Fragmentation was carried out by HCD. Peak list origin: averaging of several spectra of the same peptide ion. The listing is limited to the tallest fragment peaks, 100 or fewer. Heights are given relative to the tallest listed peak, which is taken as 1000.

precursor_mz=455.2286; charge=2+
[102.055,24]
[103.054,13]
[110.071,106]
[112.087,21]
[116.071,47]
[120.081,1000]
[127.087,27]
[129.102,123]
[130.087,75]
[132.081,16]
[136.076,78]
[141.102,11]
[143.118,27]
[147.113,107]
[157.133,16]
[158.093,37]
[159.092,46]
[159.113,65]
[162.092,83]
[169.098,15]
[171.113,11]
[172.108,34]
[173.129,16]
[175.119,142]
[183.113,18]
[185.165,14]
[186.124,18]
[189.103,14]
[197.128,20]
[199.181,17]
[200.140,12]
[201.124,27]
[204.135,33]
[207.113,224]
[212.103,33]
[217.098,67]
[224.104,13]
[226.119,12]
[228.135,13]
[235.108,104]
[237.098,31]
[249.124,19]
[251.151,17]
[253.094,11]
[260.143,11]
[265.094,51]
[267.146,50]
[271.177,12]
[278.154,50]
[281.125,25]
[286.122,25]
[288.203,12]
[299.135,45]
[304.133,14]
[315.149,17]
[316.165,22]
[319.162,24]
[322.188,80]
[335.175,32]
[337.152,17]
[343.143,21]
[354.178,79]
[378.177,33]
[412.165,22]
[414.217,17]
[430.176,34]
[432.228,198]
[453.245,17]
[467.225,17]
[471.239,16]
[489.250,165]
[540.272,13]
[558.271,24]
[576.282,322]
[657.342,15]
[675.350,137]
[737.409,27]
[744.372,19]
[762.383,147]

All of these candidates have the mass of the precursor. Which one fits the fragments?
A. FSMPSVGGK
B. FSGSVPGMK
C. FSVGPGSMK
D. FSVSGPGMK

D: FSVSGPGMK. b and y ions matched to peaks: 5 for A, 7 for B, 7 for C and 9 for D.

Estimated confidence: 99%
Annotated peaks: y_1 147.113; y_2 278.154; y_3 335.175; y_4 432.228; y_5 489.250; y_6 576.282; y_7 675.350; y_8 762.383; b_2 235.108; y_1-H2O 129.102; y_1-NH3 130.087; y_2-H2O 260.143; y_4-H2O 414.217; y_6-H2O 558.271; y_7-H2O 657.342; y_8-H2O 744.372; b_2-H2O 217.098; b_3-H2O 316.165; a_2 207.113; int GPG 212.103; int PGM 286.122; int SGPG 299.135; int GPGM 343.143; imm F 120.081